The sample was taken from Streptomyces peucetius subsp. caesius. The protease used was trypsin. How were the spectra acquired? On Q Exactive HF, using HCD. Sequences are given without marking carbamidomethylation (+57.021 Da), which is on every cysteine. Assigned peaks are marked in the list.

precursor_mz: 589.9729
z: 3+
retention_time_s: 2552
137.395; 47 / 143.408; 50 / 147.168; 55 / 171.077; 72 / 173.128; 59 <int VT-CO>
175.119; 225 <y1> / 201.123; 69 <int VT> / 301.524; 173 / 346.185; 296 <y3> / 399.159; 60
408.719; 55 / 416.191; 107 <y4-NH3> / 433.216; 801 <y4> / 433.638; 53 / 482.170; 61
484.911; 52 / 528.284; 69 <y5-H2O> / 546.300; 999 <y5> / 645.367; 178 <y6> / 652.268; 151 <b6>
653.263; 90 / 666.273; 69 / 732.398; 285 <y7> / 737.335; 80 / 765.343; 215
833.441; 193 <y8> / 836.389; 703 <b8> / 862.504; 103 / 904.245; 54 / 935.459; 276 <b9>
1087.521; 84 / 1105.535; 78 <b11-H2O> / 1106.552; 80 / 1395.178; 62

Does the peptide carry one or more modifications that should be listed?
No reportable modification.

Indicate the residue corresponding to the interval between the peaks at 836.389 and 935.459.
The residue mass of valine (V) is 99.068, which matches the gap of 99.070.

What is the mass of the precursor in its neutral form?
Evaluating 3 × (m/z − 1.00728) gives 1766.897 Da.

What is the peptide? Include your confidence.
AVNDHDLAVTSVLSGNR (99%)

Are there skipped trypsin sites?
No.

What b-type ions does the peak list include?
b6, b8 and b9.

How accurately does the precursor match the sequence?
A theoretical m/z of 589.9710 puts the error at +3.2 ppm.

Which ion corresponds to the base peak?
m/z 546.300 = y5; the last 5 residues (LSGNR), charge 1+.